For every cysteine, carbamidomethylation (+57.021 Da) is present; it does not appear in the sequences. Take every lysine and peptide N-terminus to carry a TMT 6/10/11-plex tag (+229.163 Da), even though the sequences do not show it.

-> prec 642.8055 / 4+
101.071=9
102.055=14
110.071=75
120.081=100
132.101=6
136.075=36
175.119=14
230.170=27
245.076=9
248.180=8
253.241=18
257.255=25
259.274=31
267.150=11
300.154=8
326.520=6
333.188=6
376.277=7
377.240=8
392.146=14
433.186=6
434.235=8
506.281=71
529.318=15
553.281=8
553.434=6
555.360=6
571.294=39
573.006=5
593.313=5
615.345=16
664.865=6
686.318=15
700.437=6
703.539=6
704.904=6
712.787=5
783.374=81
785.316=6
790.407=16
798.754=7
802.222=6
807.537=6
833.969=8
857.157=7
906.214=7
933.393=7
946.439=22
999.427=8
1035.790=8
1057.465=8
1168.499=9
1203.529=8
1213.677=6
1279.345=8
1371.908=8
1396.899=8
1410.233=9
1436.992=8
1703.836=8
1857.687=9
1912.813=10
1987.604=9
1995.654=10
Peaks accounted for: y1+ at 175.119; y3+ at 333.188; y4+ at 434.235; y5+ at 571.294; y6+ at 686.318; y7+ at 783.374; y8+ at 946.439; y10+ at 1203.529; b1+ at 377.240; b2+ at 506.281; b4+ at 790.407; y5-H2O+ at 553.281; y9-NH3+ at 1057.465; a3+ at 615.345; internal-ED at 245.076; internal-DAL at 300.154; internal-FED at 392.146; Imm-Q at 101.071; Imm-E at 102.055; Imm-H at 110.071; Imm-F at 120.081; Imm-Y at 136.075; whole tag at 230.170
Candidates: {"FEHFFEDALEQYPDHTSAR": "99%"}
Modifications: only the fixed ones | Molecular formula: C114[13C]4H163N28[15N]O36 | Precursor error: +0.3 ppm | Share of listed intensity explained: 63% | Bonds covered: 11 of 18 | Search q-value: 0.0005

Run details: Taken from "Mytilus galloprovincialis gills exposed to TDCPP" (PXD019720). This sample is of Mytilus galloprovincialis origin. Proteolysis was carried out with trypsin. Source instrument: LTQ Orbitrap Elite.